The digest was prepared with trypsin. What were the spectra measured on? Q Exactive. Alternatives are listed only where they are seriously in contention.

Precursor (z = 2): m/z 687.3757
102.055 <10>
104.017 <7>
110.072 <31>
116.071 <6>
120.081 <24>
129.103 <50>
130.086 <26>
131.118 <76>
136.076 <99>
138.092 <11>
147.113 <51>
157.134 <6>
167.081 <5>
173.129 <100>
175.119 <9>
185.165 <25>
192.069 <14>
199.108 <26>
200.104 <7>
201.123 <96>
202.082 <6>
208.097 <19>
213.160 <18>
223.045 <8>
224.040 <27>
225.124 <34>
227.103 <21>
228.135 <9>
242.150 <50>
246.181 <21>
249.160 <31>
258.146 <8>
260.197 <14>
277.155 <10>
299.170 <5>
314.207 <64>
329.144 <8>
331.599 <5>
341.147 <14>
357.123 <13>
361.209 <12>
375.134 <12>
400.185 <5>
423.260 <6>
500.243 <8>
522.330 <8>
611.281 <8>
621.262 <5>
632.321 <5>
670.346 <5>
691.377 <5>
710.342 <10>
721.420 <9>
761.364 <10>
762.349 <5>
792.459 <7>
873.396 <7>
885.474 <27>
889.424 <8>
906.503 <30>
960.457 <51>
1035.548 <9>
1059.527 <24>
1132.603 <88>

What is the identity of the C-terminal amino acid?
Lysine (K)

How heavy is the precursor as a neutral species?
Neutral mass = 2 × (m/z − 1.00728) = 1372.737 Da.

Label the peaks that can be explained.
Imm-E 102.055; y1-H2O+ 129.103; y1-NH3+ 130.086; Imm-Y 136.076; y1+ 147.113; b2-NH3+ 225.124; b2+ 242.150; y2+ 260.197; internal AQV 299.170; internal PEN 341.147; y3+ 423.260; y4+ 522.330; internal PENAAQ 611.281; y6+ 721.420; y7+ 792.459; y8+ 906.503; y9+ 1035.548; y10+ 1132.603

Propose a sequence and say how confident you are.
LQPENAAQVYLK, 0.99

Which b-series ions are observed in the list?
b2.